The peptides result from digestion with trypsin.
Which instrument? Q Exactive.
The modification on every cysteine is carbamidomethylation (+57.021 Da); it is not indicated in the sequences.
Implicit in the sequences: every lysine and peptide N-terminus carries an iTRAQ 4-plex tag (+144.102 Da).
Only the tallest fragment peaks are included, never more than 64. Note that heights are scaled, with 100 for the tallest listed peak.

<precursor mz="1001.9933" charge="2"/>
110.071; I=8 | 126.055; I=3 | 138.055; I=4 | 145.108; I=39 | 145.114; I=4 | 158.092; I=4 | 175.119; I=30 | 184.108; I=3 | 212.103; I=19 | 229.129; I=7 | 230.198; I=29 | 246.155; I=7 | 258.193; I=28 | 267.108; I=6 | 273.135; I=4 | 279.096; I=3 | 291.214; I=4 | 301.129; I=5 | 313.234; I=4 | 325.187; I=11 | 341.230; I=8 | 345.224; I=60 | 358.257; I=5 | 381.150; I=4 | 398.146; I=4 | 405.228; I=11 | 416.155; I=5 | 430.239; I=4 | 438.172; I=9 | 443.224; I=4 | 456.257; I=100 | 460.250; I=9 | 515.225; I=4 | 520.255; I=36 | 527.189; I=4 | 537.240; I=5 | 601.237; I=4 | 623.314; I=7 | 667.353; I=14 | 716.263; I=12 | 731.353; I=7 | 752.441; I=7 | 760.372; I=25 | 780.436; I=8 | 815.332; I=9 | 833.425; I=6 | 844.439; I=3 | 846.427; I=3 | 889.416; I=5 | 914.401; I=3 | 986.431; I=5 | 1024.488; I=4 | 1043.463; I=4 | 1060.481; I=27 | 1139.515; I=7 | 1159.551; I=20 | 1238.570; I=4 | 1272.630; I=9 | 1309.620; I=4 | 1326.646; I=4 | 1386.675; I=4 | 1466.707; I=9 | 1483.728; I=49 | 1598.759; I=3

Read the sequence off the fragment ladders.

Precursor m/z 1001.9933 at 2+ works out to 2001.972 Da neutral mass.

y series, reading in from the C-terminus, initial value water plus a proton (19.018):
y1 175.119: +156.101 = R
y2 246.155: +71.036 = A
y3 345.224: +99.069 = V
y4 460.250: +115.026 = D
y5 623.314: +163.064 = Y
y6 760.372: +137.058 = H
y7 889.416: +129.044 = E
y9 1060.481: +171.065 = a gap (could be G + N, in either order)
y10 1159.551: +99.070 = V
y11 1272.630: +113.079 = L/I
y12 1386.675: +114.045 = N
y13 1483.728: +97.053 = P
y14 1598.759: +115.031 = D
Spacing between the final y ion and MH+: 404.22 = a gap (could be L/I + M(+15.99), or P + Y, after taking off the terminal +144.10, in either order)

Series: b; read from: N-terminus; start: a proton (1.007):
b1 258.193: +257.186 = L/I with the terminal +144.10
b2 405.228: +147.035 = M(+15.99)
b3 520.255: +115.027 = D
b5 731.353: +211.098 = a gap (could be N + P, in either order)
b6 844.439: +113.086 = L/I

So far the sequence reads LM(ox)DPNLV[171.065]EHYDVAR, with masses in place of the unread parts. Read L as L or I.

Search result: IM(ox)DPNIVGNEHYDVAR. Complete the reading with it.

171.065: GN, 171.064 by calculation
Whole peptide: calculated 2001.970 Da, measured 2001.972.

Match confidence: 0.99
Ion assignments: b3-CH4SO = 456.257, y3 = 345.224, y13 = 1483.728, intact tag = 145.108, b3 = 520.255, y1 = 175.119, a1 = 230.198, b1 = 258.193, y9 = 1060.481, y6 = 760.372, y10 = 1159.551, int PN = 212.103, b5-CH4SO = 667.353, int PNI = 325.187, b2 = 405.228, y11 = 1272.630, int GNEH = 438.172, y13-NH3 = 1466.707, y4 = 460.250, b6-CH4SO = 780.436, imm H = 110.071, b2-CH4SO = 341.230, y2-NH3 = 229.129, y2 = 246.155, b5 = 731.353, y5 = 623.314, int EH = 267.108, int HYD = 416.155, y7 = 889.416, int HY = 301.129, y8-NH3 = 986.431, int HY-CO = 273.135, y1-NH3 = 158.092, y4-NH3 = 443.224, y12 = 1386.675, int HYDV = 515.225, int NEH = 381.150, int PN-CO = 184.108, b6 = 844.439, int YD = 279.096, y14 = 1598.759